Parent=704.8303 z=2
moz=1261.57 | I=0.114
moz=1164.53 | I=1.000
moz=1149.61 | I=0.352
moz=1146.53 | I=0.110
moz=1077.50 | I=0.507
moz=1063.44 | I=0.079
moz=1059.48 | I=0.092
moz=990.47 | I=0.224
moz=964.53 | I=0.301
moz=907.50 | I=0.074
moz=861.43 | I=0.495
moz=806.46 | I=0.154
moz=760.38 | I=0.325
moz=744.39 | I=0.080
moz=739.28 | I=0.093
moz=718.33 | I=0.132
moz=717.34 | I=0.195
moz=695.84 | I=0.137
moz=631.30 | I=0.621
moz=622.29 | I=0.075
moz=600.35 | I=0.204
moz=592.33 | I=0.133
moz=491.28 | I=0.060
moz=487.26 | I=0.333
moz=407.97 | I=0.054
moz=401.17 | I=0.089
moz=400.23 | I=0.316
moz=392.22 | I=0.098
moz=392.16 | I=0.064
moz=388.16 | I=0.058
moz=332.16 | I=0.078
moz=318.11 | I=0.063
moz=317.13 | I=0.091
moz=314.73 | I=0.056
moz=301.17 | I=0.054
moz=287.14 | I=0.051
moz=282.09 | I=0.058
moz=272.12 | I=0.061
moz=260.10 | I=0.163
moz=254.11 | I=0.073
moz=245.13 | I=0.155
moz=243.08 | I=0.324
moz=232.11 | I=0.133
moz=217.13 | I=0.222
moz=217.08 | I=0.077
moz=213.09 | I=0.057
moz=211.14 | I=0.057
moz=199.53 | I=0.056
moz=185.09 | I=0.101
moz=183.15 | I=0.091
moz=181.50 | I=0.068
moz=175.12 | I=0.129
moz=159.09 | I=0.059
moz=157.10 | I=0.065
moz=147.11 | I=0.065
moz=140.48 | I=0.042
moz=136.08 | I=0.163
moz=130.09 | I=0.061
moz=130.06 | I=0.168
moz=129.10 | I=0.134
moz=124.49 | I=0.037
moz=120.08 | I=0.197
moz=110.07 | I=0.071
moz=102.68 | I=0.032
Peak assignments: 175.12: y1 +R, 400.23: y4 +PAG, 487.26: y5 +S, 600.35: y6 +L, 760.38: y7 +C[Carbamidomethyl], 861.43: y8 +T, 990.47: y9 +E, 1077.50: y10 +S, 1164.53: y11 +S, 631.30: y12(2+) +P, 245.13: b2 +FP, 332.16: b3 +S, 1059.48: y10-H2O, 1146.53: y11-H2O, 622.29: y12-H2O(2+), 217.13: a2, 157.10: int PS-CO, 185.09: int PS, 217.08: int SE, 254.11: int PSS-H2O, 272.12: int PSS, 401.17: int PSSE, 120.08: immonium F
Candidate: FPSSETC[Carbamidomethyl]LSPAGR
Match confidence: high, 99%
Intensity explained: 56%; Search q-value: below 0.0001; From protein: RNA recognition motif-containing protein (TGME49_320100, A0A125YP27); Position in protein: 95-107; Organism: Toxoplasma gondii; Measured neutral mass: 1407.646 Da

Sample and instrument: The sample was sourced from Toxoplasma gondii ME49. Protease for the digest: trypsin. For these measurements the instrument was Orbitrap Eclipse.